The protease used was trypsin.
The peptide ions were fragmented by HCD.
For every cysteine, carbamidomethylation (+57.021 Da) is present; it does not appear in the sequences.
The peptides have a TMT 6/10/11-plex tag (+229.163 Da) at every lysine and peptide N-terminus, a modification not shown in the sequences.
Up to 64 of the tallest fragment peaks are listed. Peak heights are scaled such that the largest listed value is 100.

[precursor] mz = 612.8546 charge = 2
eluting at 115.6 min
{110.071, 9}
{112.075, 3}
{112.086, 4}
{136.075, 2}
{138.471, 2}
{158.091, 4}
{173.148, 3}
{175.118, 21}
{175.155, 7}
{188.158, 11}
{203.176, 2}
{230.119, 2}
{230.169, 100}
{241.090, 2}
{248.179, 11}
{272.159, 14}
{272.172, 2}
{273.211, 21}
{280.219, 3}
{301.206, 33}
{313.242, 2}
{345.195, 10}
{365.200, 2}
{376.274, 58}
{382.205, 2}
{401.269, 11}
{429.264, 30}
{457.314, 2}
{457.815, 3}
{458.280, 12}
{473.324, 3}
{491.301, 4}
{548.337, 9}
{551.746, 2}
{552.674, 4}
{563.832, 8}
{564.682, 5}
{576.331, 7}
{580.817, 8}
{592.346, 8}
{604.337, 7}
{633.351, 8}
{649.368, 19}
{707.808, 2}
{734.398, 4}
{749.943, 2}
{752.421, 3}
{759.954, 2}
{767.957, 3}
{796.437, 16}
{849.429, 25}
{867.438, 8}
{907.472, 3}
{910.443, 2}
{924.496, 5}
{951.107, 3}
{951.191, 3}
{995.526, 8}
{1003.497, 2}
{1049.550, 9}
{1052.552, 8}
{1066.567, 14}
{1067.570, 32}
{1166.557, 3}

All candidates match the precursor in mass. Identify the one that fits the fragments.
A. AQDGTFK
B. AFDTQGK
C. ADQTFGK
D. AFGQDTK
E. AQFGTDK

E, peptide AQFGTDK. In terms of matched b and y ions, the counts are 6 for A, 4 for B, 4 for C, 6 for D and 12 for E.

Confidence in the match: 99%
Ion assignments: 230.169 = tag ion | 273.211 = a_1 | 301.206 = b_1 | 376.274 = y_1 | 401.269 = a_2 | 429.264 = b_2 | 491.301 = y_2 | 548.337 = a_3 | 576.331 = b_3 | 592.346 = y_3 | 604.337 = parent-NH3 2+ | 633.351 = b_4 | 649.368 = y_4 | 734.398 = b_5 | 796.437 = y_5 | 849.429 = b_6 | 907.472 = y_6-NH3 | 924.496 = y_6